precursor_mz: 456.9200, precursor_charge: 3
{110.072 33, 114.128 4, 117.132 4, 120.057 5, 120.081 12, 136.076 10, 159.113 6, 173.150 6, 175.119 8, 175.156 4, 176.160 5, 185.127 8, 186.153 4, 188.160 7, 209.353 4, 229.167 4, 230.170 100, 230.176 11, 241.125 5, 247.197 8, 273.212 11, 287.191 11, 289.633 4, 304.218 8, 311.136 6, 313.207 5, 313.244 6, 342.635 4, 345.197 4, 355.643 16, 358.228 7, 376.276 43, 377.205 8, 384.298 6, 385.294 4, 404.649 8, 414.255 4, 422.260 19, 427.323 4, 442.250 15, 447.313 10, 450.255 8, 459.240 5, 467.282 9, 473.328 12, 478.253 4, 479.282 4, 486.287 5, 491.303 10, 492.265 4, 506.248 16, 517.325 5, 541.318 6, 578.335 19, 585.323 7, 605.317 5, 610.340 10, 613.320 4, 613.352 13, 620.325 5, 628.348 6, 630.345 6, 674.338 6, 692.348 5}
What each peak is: y1 at 376.276; y2 at 491.303; y3 at 578.335; b1 at 377.205; b2 at 506.248; b3 at 605.317; b4 at 692.348; b2-64 at 442.250; b3-64 at 541.318; b4-64 at 628.348; b4-18 at 674.338; a2 at 478.253; tag ion at 230.170
Likeliest peptide: (+229.16)-M(+15.99)EVSVSDK(+229.16)
Assignment confidence: secure
Intensity explained: 39% | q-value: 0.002 | Taxon: Homo sapiens | Neutral mass: 1367.738 Da | Order not shown by the fragments: none

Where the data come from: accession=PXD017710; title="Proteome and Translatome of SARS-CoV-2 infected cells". Taxonomy: Homo sapiens. Protease used: trypsin. Instrument and fragmentation method: Q Exactive HF, HCD.